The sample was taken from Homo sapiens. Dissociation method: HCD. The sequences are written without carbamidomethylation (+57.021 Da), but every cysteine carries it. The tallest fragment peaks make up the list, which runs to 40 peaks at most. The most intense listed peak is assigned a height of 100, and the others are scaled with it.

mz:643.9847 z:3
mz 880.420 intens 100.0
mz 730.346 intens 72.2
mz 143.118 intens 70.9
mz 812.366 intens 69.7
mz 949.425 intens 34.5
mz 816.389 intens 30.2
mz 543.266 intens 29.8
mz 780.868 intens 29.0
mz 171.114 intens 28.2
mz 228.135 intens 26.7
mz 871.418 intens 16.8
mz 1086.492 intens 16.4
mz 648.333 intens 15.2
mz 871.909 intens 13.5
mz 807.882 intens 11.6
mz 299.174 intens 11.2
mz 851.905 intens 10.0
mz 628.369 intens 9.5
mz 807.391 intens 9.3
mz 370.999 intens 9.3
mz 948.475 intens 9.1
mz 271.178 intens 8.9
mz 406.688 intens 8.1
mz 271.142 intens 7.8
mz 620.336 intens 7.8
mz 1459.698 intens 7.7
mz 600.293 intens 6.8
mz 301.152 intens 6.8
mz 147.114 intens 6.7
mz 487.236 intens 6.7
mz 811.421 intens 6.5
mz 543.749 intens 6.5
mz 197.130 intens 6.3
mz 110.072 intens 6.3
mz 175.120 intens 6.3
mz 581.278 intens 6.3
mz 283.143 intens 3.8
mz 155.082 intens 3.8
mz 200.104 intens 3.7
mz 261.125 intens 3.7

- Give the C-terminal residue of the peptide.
  Arginine, symbol R.

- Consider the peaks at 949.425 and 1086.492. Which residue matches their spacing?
  For a gap of 137.067, the match is histidine (H), with residue mass 137.059.

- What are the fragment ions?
  - 175.120: y1
- 543.266: y5
- 812.366: y8
- 406.688: y8++
- 949.425: y9
- 1086.492: y10
- 543.749: y10++
- 600.293: y11++
- 1459.698: y13
- 730.346: y13++
- 780.868: y14++
- 816.389: y15++
- 851.905: y16++
- 880.420: y17++
- 171.114: b2
- 228.135: b3
- 299.174: b4
- 807.391: y15-H2O++
- 807.882: y15-NH3++
- 871.418: y17-H2O++
- 871.909: y17-NH3++
- 143.118: a2
- 271.178: a4
- 155.082: internal-PG
- 200.104: internal-GAA
- 261.125: internal-PY
- 301.152: internal-GAAT
- 648.333: internal-PYLHH
- 110.072: immonium H

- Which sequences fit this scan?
  AVGAATPYLHHPGDSHSGR (prob. 99%)

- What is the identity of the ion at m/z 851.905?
  The annotation at m/z 851.905 is y16++, which stands for the last 16 residues (AATPYLHHPGDSHSGR), charge 2+.

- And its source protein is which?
  COMM domain-containing protein 5 (COMMD5, Q9GZQ3), residues 3 to 21.

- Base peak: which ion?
  The signal at m/z 880.420 is annotated y17++: the last 17 residues (GAATPYLHHPGDSHSGR), charge 2+.